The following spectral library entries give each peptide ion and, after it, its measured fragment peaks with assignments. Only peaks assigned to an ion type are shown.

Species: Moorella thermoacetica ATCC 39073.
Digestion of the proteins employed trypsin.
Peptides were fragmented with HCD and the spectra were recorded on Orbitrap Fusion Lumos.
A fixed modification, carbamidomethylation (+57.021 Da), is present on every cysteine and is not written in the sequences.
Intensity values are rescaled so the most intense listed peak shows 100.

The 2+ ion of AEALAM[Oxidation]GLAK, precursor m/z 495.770
129.103: 19 [y1-H2O]
173.092: 91 [a2]
201.087: 100 [b2]
218.150: 15 [y2]
272.124: 43 [b3]
388.256: 17 [y4]
471.294: 11 [y5-CH4SO]
535.291: 22 [y5]
542.330: 36 [y6-CH4SO]
606.328: 77 [y6]
655.414: 25 [y7-CH4SO]
719.413: 36 [y7]
726.451: 62 [y8-CH4SO]
790.451: 74 [y8]
Posterior probability: 99%

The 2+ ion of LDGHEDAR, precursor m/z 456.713
110.071: 14 [immonium H]
175.119: 100 [y1]
201.124: 21 [a2]
246.157: 99 [y2]
314.148: 31 [y5^2]
342.657: 81 [y6^2]
400.171: 58 [y7^2]
490.230: 47 [y4]
684.315: 28 [y6]
799.348: 20 [y7]
Posterior probability: 98%

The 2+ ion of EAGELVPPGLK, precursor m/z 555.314
129.103: 3 [y1-H2O]
147.113: 2 [y1]
155.082: 6 [int PG]
173.092: 10 [a2]
183.077: 9 [b2-H2O]
187.072: 20 [int GE]
197.129: 2 [int VP]
201.087: 4 [b2]
243.134: 2 [int EL]
258.109: 4 [b3]
300.156: 10 [int GEL]
365.220: 4 [int PPGL]
369.141: 20 [b4-H2O]
387.152: 3 [b4]
414.272: 10 [y4]
482.225: 7 [b5-H2O]
500.236: 2 [b5]
511.325: 100 [y5]
610.393: 22 [y6]
723.478: 13 [y7]
852.521: 2 [y8]
909.541: 11 [y9]
Posterior probability: 99%

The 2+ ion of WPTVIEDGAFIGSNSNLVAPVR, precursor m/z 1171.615
159.092: 20 [immonium W]
175.119: 21 [y1]
280.165: 24 [int PTV-H2O]
298.176: 27 [int PTV]
371.239: 29 [y3]
385.186: 41 [b3]
442.276: 28 [y4]
742.401: 31 [y15-H2O^2]
1113.601: 87 [y11]
1226.695: 35 [y12]
1373.747: 47 [y13]
1501.817: 97 [y15]
1502.813: 100 [y15 M+1]
1616.836: 30 [y16]
1745.887: 49 [y17]
1858.957: 26 [y18]
Posterior probability: 99%